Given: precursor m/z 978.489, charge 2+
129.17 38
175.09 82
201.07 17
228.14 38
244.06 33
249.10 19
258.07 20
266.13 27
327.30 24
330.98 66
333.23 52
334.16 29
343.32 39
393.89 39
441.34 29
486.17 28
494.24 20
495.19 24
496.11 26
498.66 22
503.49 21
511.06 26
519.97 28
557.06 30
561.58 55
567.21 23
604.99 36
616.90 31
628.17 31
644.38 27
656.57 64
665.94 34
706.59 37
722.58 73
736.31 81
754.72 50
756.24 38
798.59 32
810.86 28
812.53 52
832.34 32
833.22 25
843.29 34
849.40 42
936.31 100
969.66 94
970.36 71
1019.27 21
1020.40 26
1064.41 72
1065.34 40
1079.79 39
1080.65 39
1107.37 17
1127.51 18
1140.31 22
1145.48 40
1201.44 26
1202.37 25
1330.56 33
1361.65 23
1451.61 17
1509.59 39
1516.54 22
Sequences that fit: {"VGAVNADQHQSLGGQYGVR": "99%"}
Calculated mass: 1954.9609 Da
Neutral mass: 1954.963 Da
Peak assignments: 175.09 y1, 330.98 y3, 736.31 y7, 849.40 y8, 936.31 y9, 1064.41 y10, 1201.44 y11, 228.14 b3, 327.30 b4, 441.34 b5, 1020.40 b10, 1107.37 b11, 495.19 b6-NH3, 129.17 a2, 494.24 y4 or b6-H2O, 969.66 parent-H2O 2+, 1065.34 y10 13C

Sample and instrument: Sample organism: Xenopus laevis. Recorded for this sample: material: egg extract; extract: biotinylated H3.3 N-terminal tail peptide pull-down, streptavidin beads. The protease here was trypsin. These are HCD spectra acquired on Orbitrap Fusion. MS2 resolution: low (0.5 m/z tolerance).